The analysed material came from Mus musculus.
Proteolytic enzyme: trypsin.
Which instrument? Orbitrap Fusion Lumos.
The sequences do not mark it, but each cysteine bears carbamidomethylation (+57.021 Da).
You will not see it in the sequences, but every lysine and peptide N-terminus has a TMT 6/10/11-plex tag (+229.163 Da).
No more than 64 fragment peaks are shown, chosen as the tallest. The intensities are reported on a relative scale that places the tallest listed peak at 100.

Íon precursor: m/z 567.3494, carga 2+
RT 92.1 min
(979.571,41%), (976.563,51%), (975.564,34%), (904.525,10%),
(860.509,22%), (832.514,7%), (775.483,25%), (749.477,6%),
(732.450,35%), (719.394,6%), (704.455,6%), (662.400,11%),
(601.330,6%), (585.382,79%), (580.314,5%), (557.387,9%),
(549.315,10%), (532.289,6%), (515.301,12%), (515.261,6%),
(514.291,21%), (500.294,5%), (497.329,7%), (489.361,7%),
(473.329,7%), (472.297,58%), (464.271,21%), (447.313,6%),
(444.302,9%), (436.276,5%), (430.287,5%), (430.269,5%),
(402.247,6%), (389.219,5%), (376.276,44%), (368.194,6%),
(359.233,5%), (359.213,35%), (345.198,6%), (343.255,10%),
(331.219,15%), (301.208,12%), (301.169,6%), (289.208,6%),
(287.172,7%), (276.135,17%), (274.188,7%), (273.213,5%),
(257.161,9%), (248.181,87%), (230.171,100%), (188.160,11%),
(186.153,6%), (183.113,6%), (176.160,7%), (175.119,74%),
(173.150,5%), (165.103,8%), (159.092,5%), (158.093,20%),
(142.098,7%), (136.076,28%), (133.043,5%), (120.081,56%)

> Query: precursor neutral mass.
The expression (m/z − 1.00728) × 2 evaluates to 1132.684 Da.

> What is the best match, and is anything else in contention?
ELIFQVR
Confidence in the match: near certain, 99%

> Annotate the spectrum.
230.171 -> cleaved tag, 585.382 -> b3+, 175.119 -> y1+, 472.297 -> b2+, 120.081 -> imm. F, 359.213 -> b1+, 732.450 -> b4+, 775.483 -> y6+, 860.509 -> b5+, 158.093 -> y1-NH3+, 276.135 -> int. FQ, 331.219 -> a1+, 662.400 -> y5+, 549.315 -> y4+, 557.387 -> a3+, 257.161 -> y2-NH3+, 444.302 -> a2+, 832.514 -> a5+, 274.188 -> y2+, 704.455 -> a4+, 532.289 -> y4-NH3+, 402.247 -> y3+, 389.219 -> int. IFQ

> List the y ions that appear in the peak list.
y1, y2, y3, y4, y5 and y6.

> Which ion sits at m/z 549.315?
Peak m/z 549.315 -> y4+: the last 4 residues (FQVR), charge 1+.

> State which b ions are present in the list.
b1, b2, b3, b4 and b5.